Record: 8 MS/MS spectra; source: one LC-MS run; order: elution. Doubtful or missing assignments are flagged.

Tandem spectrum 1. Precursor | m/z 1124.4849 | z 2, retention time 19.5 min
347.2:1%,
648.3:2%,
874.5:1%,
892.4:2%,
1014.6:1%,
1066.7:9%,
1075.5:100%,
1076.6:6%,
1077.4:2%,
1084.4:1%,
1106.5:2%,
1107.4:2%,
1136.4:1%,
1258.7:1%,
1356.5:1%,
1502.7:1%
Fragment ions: 347.2: y3+ +ATR, 648.3: y6+ +EGD, 1136.4: y10+, 1356.5: b7+, 1014.6: b5-H3PO4+, 1258.7: b7-H3PO4+, 1502.7: b9-H3PO4+, 1075.5: p-H3PO4++
Rank 1: (tmt)-NK(tmt)S(ph)EDEDEDEGDATR
Estimated probability: 0.85
Modifications: a TMT 6/10/11-plex tag on the N-terminus, a TMT 6/10/11-plex tag on K2 and phosphorylation on S3; Residues the ladder does not order: N1-D5, E6-D7, E8-D9, E10-D12, A13-R15

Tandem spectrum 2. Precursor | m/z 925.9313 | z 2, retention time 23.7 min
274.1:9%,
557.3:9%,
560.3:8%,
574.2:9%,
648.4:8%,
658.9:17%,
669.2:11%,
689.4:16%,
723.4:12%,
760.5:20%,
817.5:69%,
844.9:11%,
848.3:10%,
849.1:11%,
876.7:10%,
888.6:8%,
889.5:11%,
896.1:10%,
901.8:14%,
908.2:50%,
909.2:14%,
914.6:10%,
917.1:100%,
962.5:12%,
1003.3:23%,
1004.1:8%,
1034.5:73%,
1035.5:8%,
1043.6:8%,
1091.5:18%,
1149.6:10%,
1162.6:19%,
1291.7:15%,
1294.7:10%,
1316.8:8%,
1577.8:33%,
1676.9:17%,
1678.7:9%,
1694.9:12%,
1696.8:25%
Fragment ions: 648.4: y6+, 848.3: y8+ +AE, 1034.5: y10+ +GE, 1149.6: y11+ +N(deam), 574.2: b3+ +(tmt)-SQE, 817.5: b6+ +GAN(deam), 1003.3: b8+ +GE, 1676.9: b15+, 760.5: y7-NH3+, 557.3: b3-NH3+, 917.1: p-H2O++, 1035.5: y10+ 13C
Rank 1: (tmt)-SQEGAN(deam)GEAESGELSR
Estimated probability: 0.85
Modifications: a TMT 6/10/11-plex tag on the N-terminus and deamidation on N6; Residues the ladder does not order: S1-E3, G4-A5, G7-E8, A9-E10, S11-S15

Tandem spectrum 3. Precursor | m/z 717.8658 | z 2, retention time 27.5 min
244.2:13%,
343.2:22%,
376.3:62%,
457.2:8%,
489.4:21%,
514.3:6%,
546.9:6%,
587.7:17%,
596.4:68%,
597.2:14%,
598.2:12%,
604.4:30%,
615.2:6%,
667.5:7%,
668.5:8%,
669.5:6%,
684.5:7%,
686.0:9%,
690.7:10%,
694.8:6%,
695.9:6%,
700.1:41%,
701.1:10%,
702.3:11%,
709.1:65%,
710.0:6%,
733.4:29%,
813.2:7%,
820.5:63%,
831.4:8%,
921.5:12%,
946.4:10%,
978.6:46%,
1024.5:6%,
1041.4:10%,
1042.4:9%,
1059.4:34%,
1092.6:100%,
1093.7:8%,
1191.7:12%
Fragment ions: 376.3: y1+ +K(tmt), 489.4: y2+ +I, 604.4: y3+ +D, 733.4: y4+ +E, 820.5: y5+ +S, 921.5: y6+ +T, 978.6: y7+ +G, 1092.6: y8+ +N, 546.9: y8++, 1191.7: y9+ +V, 596.4: y9++, 244.2: b2+ +NE, 343.2: b3+ +V, 457.2: b4+ +N, 514.3: b5+ +G, 615.2: b6+ +T, 702.3: b7+ +S, 831.4: b8+ +E, 946.4: b9+ +D, 1059.4: b10+ +I, 684.5: b7-H2O+, 813.2: b8-H2O+, 1041.4: b10-H2O+, 709.1: p-H2O++, 1093.7: y8+ 13C
Rank 1: NEVNGTSEDIK(tmt)
Estimated probability: 0.99
Modifications: a TMT 6/10/11-plex tag on K11; Residues the ladder does not order: N1-E2

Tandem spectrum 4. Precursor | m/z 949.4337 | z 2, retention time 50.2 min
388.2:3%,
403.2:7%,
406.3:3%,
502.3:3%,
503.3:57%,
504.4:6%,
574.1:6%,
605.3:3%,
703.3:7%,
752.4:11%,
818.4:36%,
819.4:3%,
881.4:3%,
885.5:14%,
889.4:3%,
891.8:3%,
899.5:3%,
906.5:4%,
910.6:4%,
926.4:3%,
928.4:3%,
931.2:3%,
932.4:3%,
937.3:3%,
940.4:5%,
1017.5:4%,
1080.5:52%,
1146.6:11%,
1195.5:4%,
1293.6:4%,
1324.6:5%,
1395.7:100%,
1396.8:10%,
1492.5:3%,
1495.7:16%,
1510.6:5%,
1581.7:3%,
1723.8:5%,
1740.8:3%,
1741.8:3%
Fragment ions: 403.2: y3+ +VER, 605.3: y5+ +SD, 752.4: y6+ +F, 881.4: y7+ +E, 1080.5: y9+ +AQ, 1195.5: y10+ +D, 1324.6: y11+ +E, 1395.7: y12+ +A, 1510.6: y13+ +N(deam), 1581.7: y14+ +A, 388.2: b2+ +(tmt)-SA, 503.3: b3+ +N(deam), 703.3: b5+ +AE, 818.4: b6+ +D, 889.4: b7+ +A, 1017.5: b8+ +Q, 1146.6: b9+ +E, 1293.6: b10+ +F, 1495.7: b12+ +SD, 1723.8: b14+ +VE, 1492.5: y13-H2O+, 940.4: p-H2O++, 504.4: b3+ 13C, 819.4: b6+ 13C, 1396.8: y12+ 13C
Rank 1: (tmt)-SAN(deam)AEDAQEFSDVER
Estimated probability: 0.98
Modifications: a TMT 6/10/11-plex tag on the N-terminus and deamidation on N3; Residues the ladder does not order: S11-D12, V13-E14

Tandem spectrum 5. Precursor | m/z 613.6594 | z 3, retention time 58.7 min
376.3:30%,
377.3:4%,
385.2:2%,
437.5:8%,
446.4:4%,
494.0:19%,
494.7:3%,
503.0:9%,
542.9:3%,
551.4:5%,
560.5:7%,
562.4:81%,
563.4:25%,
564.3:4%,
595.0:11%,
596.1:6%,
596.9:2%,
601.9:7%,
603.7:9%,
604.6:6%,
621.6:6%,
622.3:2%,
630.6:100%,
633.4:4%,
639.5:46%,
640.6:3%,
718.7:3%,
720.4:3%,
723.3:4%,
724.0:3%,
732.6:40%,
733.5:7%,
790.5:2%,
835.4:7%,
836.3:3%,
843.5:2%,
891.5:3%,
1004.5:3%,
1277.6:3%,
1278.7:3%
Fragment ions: 376.3: y1+ +K(tmt), 562.4: y2+ +W, 633.4: y3+ +A, 720.4: y4+ +S, 835.4: y5+ +D, 790.5: b6+, 891.5: b7+ +T, 446.4: b7++, 1004.5: b8+ +I, 503.0: b8++, 603.7: b10++ +DS, 1277.6: b11+ +A, 639.5: b11++, 732.6: b12++ +W, 494.0: b8-H2O++, 551.4: b9-H2O++, 595.0: b10-H2O++, 630.6: b11-H2O++, 377.3: y1+ 13C, 563.4: y2+ 13C, 836.3: y5+ 13C
Rank 1: (tmt)-SASNNSTIDSAWK(tmt)
Estimated probability: 0.99
Modifications: a TMT 6/10/11-plex tag on the N-terminus and a TMT 6/10/11-plex tag on K13; Residues the ladder does not order: S1-S6

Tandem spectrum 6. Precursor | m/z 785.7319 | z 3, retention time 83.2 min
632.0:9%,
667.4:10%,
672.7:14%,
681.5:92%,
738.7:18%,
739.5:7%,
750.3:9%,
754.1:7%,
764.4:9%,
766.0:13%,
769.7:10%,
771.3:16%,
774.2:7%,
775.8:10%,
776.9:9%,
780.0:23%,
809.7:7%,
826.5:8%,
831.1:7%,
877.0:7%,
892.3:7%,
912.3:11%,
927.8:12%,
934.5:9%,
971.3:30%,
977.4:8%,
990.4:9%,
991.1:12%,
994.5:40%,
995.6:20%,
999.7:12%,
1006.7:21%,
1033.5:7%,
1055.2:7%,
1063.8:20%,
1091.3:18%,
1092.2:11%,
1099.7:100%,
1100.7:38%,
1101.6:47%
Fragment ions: no assignments
Rank 1: unassigned

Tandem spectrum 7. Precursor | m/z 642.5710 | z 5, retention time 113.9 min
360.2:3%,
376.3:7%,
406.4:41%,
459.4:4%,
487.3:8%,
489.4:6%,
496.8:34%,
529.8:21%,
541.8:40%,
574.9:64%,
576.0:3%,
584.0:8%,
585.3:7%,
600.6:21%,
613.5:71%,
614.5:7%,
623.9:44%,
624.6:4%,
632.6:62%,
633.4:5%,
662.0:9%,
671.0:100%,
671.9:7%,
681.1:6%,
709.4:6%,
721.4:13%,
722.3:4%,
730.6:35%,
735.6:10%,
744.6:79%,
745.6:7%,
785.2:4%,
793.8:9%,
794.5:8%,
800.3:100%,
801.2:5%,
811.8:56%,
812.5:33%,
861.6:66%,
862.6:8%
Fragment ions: 376.3: y1+ +K(tmt), 489.4: y2+ +L, 406.4: y5++ +PPQ, 613.5: y7++ +GK(tmt), 671.0: y8++ +D, 744.6: y9++ +F, 529.8: y10+++ +V, 584.0: y11+++ +Y, 632.6: b7++, 681.1: b8++ +P, 730.6: b9++ +V, 861.6: b11++ +YV, 721.4: b9-H2O++, 811.8: b10++ or y5+
Rank 1: (tmt)-MMEN(deam)GIK(tmt)PVYVFDGK(tmt)PPQLK(tmt)
Estimated probability: 0.85
Modifications: a TMT 6/10/11-plex tag on the N-terminus, deamidation on N4, a TMT 6/10/11-plex tag on K7, a TMT 6/10/11-plex tag on K15 and a TMT 6/10/11-plex tag on K20; Residues the ladder does not order: M1-K7, G14-K15, P16-Q18

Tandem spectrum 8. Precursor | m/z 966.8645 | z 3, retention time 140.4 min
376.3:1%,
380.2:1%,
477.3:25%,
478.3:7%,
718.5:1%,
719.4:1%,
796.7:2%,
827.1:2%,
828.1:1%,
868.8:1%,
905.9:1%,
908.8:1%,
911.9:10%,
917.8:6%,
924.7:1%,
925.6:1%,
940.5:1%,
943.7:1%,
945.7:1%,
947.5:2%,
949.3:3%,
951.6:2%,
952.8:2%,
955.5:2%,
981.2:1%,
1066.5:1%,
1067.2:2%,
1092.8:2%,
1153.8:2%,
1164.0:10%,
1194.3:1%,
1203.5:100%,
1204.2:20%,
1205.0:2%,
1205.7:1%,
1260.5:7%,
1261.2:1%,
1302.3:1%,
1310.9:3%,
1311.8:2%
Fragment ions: 1204.2: b22++
Rank 1: (tmt)-GTHMGPSEIGLLATVGVTEVEVN(deam)K(tmt) selected as M+1
Estimated probability: 0.25
Close rivals: (tmt)-IQEIIEDLEAQVTLEC(cam)AIPQK(tmt) (confidence 0.15); (tmt)-GTHMGPSEIGLLATVGVTEVEVNK(tmt) selected as M+2 (confidence 0.10)

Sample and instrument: The biological material was derived from Homo sapiens. The sample: fraction: 2. The proteins underwent trypsin digestion. Measured on Orbitrap Fusion Lumos (CID). Fragments were measured at unit resolution, so match them within 0.5 m/z.